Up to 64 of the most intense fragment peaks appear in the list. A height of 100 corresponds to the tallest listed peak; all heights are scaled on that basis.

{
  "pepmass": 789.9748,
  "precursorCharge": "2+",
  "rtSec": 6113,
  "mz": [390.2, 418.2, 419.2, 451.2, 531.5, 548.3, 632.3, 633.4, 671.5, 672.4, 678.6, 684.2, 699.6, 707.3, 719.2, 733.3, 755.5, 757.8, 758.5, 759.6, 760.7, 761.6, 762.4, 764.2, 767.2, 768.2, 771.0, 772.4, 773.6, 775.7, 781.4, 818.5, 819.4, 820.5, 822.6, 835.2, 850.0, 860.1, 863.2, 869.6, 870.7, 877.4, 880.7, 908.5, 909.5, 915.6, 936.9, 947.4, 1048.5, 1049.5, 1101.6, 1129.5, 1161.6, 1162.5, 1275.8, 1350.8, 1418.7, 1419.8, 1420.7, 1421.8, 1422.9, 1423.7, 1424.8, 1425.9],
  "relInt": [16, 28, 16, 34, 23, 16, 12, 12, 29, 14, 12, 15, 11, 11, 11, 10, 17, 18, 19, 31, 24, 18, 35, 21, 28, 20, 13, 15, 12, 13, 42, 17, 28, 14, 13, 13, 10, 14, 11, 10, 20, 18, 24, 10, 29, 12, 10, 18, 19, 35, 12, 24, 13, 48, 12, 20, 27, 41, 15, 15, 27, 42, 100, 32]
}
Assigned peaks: 451.2 [y1]; 671.5 [y3]; 818.5 [y4]; 947.4 [y5]; 1048.5 [y6]; 1161.6 [y7]; 418.2 [b1]; 531.5 [b2]; 632.3 [b3]; 908.5 [b5]; 390.2 [a1]; 781.4 [prec-H2O++]; 672.4 [y3 13C]
Interpretation: [+304.2071]-LLTEFGYK[+304.2071]
Confidence: secure, 99%
Mods: a TMTpro tag on the N-terminus and a TMTpro tag on K8
Chemical formula: C63[13C]14H121N11[15N]4O19
Theoretical neutral mass: 1577.9314 Da
Explained intensity: 20%
Bond coverage: 6 of 7
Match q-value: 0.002
Organism: Mus musculus
Termini: one end was not made by the enzyme

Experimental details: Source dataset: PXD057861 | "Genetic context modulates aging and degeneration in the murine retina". organism=Mus musculus. Recorded for this sample: material: retina; mixed conditions: nine mouse strains at 4, 12 and 18 months, both sexes, plus pooled carrier channel. Cleaved with trypsin. The mass spectrometer used was Orbitrap Eclipse, with CID as the fragmentation method. MS2 resolution: low (0.5 m/z tolerance).